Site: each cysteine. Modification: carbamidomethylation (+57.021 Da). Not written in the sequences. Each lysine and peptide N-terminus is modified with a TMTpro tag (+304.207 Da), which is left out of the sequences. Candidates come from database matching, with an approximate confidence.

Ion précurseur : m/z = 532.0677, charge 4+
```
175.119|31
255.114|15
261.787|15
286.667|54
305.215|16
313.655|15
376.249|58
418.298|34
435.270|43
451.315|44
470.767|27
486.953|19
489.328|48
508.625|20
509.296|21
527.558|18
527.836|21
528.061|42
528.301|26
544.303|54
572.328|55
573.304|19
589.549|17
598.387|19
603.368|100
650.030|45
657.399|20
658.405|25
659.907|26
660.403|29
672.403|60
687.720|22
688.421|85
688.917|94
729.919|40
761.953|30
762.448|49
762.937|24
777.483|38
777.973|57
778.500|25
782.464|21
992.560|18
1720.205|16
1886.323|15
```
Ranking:
#1 ALNFGLGRPLPLHFLR - 99%
Formula: C95[13C]7H162N26[15N]2O21 | Precursor mass error: -10.7 ppm | Share of listed intensity explained: 53% | Bonds covered: 9 of 15 | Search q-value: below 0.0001 | Observed mass: 2124.242 Da | Order not fixed by the main ion series: L6-L10, P11-L12, F14-L15
Annotated peaks: y1 at 175.119 | y4^2 at 286.667 | tag ion at 305.215 | b1 at 376.249 | y3 at 435.270 | b2 at 489.328 | y4 at 572.328 | b3 at 603.368 | y11^2 at 659.907 | y11^2 iso1 at 660.403 | b10^2 at 672.403 | y12^2 at 688.421 | y12^2 iso1 at 688.917 | y13^2 at 761.953 | y13^2 iso1 at 762.448 | b12^2 at 777.483 | y6 at 782.464

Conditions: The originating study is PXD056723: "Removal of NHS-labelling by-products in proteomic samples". Organisms in this study: Homo sapiens and Bos taurus. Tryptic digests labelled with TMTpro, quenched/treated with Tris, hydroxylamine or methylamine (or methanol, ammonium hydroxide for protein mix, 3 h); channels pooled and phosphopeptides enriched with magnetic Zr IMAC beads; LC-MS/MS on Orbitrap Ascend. Experimental condition: strain: Expi293; material: cell line tryptic peptides; treatment: Tris quench. Peptides were generated by digestion with trypsin. MS2 spectra: HCD, acquired on Orbitrap Ascend.